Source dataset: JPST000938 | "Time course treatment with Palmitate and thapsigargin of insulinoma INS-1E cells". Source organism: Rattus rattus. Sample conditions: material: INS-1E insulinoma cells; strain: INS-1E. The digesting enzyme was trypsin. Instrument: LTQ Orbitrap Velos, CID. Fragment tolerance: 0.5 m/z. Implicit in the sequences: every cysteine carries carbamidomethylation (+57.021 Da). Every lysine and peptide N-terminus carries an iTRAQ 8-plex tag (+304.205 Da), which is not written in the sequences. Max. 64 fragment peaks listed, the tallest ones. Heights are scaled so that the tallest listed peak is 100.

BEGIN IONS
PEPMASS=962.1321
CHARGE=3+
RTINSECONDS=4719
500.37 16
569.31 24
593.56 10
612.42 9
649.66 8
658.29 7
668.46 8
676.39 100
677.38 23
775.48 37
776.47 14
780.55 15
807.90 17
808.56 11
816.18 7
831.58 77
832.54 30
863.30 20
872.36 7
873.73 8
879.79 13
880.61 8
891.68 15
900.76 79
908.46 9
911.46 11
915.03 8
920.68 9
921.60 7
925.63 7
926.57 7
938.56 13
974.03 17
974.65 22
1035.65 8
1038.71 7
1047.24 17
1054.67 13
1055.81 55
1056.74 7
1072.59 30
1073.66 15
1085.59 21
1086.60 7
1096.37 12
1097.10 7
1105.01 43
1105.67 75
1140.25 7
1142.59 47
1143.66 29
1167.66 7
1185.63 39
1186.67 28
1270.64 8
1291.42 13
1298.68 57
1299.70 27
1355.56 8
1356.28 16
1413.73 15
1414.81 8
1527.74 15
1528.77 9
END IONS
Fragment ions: 676.39 = y5, 775.48 = y6, 938.56 = y7, 1085.59 = y8, 1142.59 = y9, 1270.64 = y10, 780.55 = b4, 1072.59 = b6, 1185.63 = b7, 593.56 = b7^2, 1298.68 = b8, 1413.73 = b9, 1527.74 = b10, 807.90 = b11^2, 900.76 = b13^2, 974.03 = b14^2, 1055.81 = b15^2, 1105.01 = b16^2, 1291.42 = b19^2, 1355.56 = b20^2, 658.29 = y5-H2O, 925.63 = b5-H2O, 1054.67 = b6-H2O, 1167.66 = b7-H2O, 891.68 = b13-H2O^2, 1096.37 = b16-H2O^2, 677.38 = y5 iso1, 776.47 = y6 iso1, 1073.66 = b6 iso1, 1086.60 = y8 iso1, 1143.66 = y9 iso1, 1186.67 = b7 iso1, 1299.70 = b8 iso1, 1414.81 = b9 iso1, 1528.77 = b10 iso1
Candidates, best first:
- SQM[Oxidation]IYEIIDNSQGFYVCP[Oxidation]VER	0.70
- another sequence or form	0.30